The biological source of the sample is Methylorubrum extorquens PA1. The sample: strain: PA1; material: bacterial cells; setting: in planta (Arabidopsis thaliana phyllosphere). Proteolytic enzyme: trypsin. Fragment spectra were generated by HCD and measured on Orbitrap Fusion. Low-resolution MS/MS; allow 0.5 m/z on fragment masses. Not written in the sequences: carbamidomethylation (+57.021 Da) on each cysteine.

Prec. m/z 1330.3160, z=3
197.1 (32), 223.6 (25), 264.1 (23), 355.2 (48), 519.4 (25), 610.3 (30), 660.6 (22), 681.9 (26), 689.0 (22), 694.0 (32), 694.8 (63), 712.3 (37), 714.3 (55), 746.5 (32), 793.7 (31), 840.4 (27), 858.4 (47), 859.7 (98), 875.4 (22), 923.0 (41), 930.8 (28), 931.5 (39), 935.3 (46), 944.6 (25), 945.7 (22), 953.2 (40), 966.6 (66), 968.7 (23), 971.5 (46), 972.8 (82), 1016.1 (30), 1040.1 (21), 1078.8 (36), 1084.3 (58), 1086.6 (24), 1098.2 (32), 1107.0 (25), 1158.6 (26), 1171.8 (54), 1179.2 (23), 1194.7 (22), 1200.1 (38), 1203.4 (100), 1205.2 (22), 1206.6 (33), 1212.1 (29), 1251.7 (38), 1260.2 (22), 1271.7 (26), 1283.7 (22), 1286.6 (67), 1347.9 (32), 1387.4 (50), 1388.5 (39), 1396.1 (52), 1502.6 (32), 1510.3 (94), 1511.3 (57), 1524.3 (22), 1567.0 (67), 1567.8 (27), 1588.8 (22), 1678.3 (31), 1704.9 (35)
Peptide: SGPDPEQFILDQSGNPLYVANEDDSQVTILDIEKNK (90%)
Calculated mass: 3987.9226 Da | Bond coverage: 8 of 35 | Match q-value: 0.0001 | Residues whose order the peaks leave open: S1-F8, L10-D11, Q12-Y18, A20-T28, D31-K36
Fragment matches: 746.5 is y6; 840.4 is b8-H2O or y22+++; 858.4 is b8; 859.7 is y7; 930.8 is y25+++ or y16++; 966.6 is y17++; 971.5 is b9; 972.8 is y8; 1016.1 is y18++; 1283.7 is y11-NH3; 1396.1 is y25++